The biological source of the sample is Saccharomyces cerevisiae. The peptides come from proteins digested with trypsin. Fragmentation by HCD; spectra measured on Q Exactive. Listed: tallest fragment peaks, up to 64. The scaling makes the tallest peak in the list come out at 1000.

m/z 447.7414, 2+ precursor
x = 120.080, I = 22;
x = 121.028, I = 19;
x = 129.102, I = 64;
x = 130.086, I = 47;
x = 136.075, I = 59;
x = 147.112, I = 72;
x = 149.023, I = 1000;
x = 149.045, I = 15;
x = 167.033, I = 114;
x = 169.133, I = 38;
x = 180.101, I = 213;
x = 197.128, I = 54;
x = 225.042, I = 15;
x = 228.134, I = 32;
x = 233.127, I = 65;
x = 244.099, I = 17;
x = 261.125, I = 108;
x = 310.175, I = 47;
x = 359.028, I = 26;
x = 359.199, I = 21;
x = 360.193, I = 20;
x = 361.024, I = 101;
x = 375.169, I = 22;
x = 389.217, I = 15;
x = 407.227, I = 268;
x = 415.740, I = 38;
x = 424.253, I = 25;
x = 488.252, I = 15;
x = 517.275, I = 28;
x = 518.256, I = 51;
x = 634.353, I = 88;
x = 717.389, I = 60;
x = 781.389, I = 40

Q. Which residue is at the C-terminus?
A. K, that is, lysine.

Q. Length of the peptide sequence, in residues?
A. It has 7 residues.

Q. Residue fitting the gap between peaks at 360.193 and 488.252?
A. Gap 128.059: glutamine (Q), residue mass 128.059.

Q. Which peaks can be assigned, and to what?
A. 147.112 y1+ +K, 310.175 y2+ +Y, 407.227 y3+ +P, 634.353 y5+ +VQ, 781.389 y6+ +M(+15.99), 261.125 b2+ +LM(+15.99), 360.193 b3+ +V, 488.252 b4+ +Q, 129.102 y1-H2O+, 130.086 y1-NH3+, 389.217 y3-H2O+, 517.275 y4-H2O+, 518.256 y4-NH3+, 717.389 y6-CH4SO+, 197.128 b2-CH4SO+, 424.253 b4-CH4SO+, 415.740 p-CH4SO++, 375.169 internal M(+15.99)VQ, 136.075 imm(Y)

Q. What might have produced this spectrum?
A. LM(+15.99)VQPYK
Est. probability: 99%

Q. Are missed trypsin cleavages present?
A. No missed sites.

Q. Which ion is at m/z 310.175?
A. Peak at m/z 310.175, assigned y2+: the last 2 residues (YK), charge 1+.